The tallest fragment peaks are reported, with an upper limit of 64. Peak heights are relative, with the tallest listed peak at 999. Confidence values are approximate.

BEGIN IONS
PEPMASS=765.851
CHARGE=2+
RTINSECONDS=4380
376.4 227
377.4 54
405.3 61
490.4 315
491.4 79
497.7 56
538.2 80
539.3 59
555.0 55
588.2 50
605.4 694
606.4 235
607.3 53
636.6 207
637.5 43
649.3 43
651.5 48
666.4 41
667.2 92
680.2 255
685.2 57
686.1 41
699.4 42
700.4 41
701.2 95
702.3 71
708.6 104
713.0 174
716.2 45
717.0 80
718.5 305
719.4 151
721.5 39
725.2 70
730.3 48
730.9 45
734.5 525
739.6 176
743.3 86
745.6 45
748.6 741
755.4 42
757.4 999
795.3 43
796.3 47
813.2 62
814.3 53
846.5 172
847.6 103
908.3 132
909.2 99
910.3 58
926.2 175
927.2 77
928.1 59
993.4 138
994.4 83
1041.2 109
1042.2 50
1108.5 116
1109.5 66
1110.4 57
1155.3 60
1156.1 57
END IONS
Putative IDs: {"DGSYDM(+15.99)QIDNK(+229.16)": "confident"}
Theoretical neutral mass: 1529.6871 Da
Intensity explained: 50%
Bonds covered: 10 of 10
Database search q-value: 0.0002
Neutral mass: 1529.687 Da
Order not shown by the fragments: none
Annotated peaks: 376.4 y1, 377.4 y1 iso1, 490.4 y2, 491.4 y2 iso1, 538.2 b5, 555.0 y7++, 588.2 y3-NH3, 605.4 y3, 606.4 y3 iso1, 636.6 y8++, 667.2 b6-H2O, 680.2 y9++, 685.2 b6, 708.6 y10++, 718.5 y4, 719.4 y4 iso1, 795.3 b7-H2O, 796.3 b7-NH3, 813.2 b7, 846.5 y5, 847.6 y5 iso1, 908.3 b8-H2O, 926.2 b8, 927.2 b8 iso1, 993.4 y6, 994.4 y6 iso1, 1041.2 b9, 1042.2 b9 iso1, 1108.5 y7, 1109.5 y7 iso1

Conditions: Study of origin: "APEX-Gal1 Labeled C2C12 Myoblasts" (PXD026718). Organism: Mus musculus. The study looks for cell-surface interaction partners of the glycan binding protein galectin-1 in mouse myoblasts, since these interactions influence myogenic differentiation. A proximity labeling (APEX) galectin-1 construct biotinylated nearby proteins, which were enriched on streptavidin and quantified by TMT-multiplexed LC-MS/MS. Recorded for this sample: strain: C2C12; material: myoblast cells; treatment: APEX-galectin-1 proximity labeling; extract: streptavidin enrichment of biotinylated proteins. The protease here was trypsin. The peptide ions were fragmented by CID; the mass spectrometer was Orbitrap Fusion. Fragment masses are of low resolution, good to about 0.5 m/z.